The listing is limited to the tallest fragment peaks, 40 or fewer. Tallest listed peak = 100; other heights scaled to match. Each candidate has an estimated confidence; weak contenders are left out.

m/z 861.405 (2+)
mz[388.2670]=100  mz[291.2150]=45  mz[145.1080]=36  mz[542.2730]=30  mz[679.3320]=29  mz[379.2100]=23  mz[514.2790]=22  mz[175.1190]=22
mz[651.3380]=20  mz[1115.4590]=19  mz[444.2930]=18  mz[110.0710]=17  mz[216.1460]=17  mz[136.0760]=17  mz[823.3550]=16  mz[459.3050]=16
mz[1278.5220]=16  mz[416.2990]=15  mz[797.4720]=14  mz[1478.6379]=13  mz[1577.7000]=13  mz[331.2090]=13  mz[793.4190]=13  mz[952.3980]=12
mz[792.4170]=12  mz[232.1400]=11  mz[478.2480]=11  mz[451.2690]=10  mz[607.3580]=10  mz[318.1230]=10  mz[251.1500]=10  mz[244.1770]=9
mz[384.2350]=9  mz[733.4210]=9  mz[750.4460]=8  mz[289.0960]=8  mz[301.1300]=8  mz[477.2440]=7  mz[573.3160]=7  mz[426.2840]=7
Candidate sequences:
#1 [iTRAQ4plex]-VSLYYESLC[Carbamidomethyl]GAC[Carbamidomethyl]R | 99%
Molecular formula: C71[13C]3H116N19[15N]O23S2
Monoisotopic mass: 1720.8035 Da
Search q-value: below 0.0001
Source protein: Gamma-interferon-inducible lysosomal thiol reductase (Ifi30, Q9ESY9)
Observed mass: 1720.795 Da
Order not fixed by the main ion series: S7-C12
Interpreted peaks: immonium Y at 136.0760, tag ion at 145.1080, y1 at 175.1190, b1 at 244.1770, int. C[Carbamidomethyl]GA at 289.0960, y2-NH3 at 318.1230, b2 at 331.2090, a3 at 416.2990, b3-H2O at 426.2840, b3 at 444.2930, b4 at 607.3580, y7 at 823.3550, y8 at 952.3980, y9 at 1115.4590, y10 at 1278.5220, y12 at 1478.6379

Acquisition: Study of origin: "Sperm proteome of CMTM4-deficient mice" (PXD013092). Sampled organism(s): Mus musculus. Proteins were subjected to digestion with trypsin. MS instrument: Q Exactive.